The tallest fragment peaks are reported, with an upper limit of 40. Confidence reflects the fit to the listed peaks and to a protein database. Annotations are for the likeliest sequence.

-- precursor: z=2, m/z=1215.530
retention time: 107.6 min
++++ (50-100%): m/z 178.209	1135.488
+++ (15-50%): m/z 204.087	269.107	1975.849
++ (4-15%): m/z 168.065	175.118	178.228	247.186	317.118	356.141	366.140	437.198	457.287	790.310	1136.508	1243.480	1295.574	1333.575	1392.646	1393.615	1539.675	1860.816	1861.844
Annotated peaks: 175.118 y1 +R; 1135.488 y10; 1539.675 y14; 1860.816 y17 +GYT; 1975.849 y18 +N[Deamidated]; 269.107 b2 +MH; 356.141 b3 +S; 790.310 b7; 1295.574 b12; 1392.646 b13 +P; 437.198 b4-H2O
Top hit: MHSVN[Deamidated]GYTFGSLPGLSMC[Carbamidomethyl]AEDR
Match confidence: strong
Competing matches: none close
PTMs: deamidation on N5 and carbamidomethylation on C18 | Molecular formula: C102H156N28O35S3 | Theoretical neutral mass: 2429.0450 Da | Cleavages seen: 9 of 21

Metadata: Source species: Macaca mulatta. Experimental condition: material: depleted plasma; health: cortical injury of primary motor cortex; time: 14 days after injury (before second infusion). Proteins were cut into peptides with trypsin. Precursors were fragmented using HCD; instrument: Orbitrap Fusion Lumos.